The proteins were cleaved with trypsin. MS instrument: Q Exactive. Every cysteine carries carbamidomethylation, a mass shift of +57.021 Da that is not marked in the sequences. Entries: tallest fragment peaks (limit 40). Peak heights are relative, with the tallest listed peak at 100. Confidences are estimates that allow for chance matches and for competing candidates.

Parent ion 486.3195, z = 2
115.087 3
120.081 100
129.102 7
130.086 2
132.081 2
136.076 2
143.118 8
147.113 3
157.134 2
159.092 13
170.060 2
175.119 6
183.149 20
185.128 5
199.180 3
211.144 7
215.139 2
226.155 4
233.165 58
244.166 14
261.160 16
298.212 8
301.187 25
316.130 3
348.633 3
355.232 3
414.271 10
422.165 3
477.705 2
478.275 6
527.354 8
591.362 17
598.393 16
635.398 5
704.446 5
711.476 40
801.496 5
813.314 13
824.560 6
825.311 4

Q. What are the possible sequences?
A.
  FLLALLGPK, 0.99

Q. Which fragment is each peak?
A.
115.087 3 ?
120.081 100 imm. F
129.102 7 y1-H2O+
130.086 2 y1-NH3+
132.081 2 ?
136.076 2 ?
143.118 8 ?
147.113 3 y1+
157.134 2 int(LA-CO)
159.092 13 ?
170.060 2 ?
175.119 6 ?
183.149 20 ?
185.128 5 int(LA)
199.180 3 ?
211.144 7 ?
215.139 2 ?
226.155 4 y2-H2O+
233.165 58 a2+
244.166 14 y2+
261.160 16 b2+
298.212 8 int(LLA)
301.187 25 y3+
316.130 3 ?
348.633 3 ?
355.232 3 int(ALLG)
414.271 10 y4+
422.165 3 ?
477.705 2 ?
478.275 6 ?
527.354 8 y5+
591.362 17 ?
598.393 16 y6+
635.398 5 ?
704.446 5 ?
711.476 40 y7+
801.496 5 ?
813.314 13 ?
824.560 6 y8+
825.311 4 ?
Probable second peptide in the scan: GLPILGVFR, 2+, precursor 486.30. Ions: y1+ 175.119, y4+ 478.275, y5+ 591.362, y6+ 704.446, y7+ 801.496